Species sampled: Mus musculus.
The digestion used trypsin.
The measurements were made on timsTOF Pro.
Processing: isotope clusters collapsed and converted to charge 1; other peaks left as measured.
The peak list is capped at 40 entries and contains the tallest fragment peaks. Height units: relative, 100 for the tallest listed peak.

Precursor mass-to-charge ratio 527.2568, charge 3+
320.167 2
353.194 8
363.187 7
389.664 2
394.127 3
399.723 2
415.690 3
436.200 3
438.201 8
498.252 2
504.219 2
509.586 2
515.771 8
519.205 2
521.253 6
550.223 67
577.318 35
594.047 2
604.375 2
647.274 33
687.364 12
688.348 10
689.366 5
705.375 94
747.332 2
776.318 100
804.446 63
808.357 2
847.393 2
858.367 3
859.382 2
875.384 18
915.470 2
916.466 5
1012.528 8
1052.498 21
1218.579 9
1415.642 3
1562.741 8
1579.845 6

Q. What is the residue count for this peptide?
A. A total of 12 residues.

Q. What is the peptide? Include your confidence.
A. RYDDPEVQK[hydroxyisobutyryl]DTK - highly likely

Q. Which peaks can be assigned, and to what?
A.
y3+ 363.187
y4+ 577.318
y5+ 705.375
y5++ 353.194
y6+ 804.446
y8++ 515.771
b2+ 320.167
b4+ 550.223
b5+ 647.274
b6+ 776.318
b7+ 875.384
b7++ 438.201
y5-H2O+ 687.364
y5-NH3+ 688.348
y7-H2O+ 915.470
y7-NH3+ 916.466
y8-H2O+ 1012.528
b7-NH3+ 858.367
b11-H2O+ 1415.642
a7+ 847.393
p-H2O+++ 521.253

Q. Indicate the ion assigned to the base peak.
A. mz=776.318; ion=b6+; description=the first 6 residues (RYDDPE), charge 1+

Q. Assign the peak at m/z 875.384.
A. m/z 875.384 is identified as b7+, representing the first 7 residues (RYDDPEV), charge 1+.

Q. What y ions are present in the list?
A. y3, y4, y5, y6 and y8.

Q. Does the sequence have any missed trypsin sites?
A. 1 left uncut: after R1.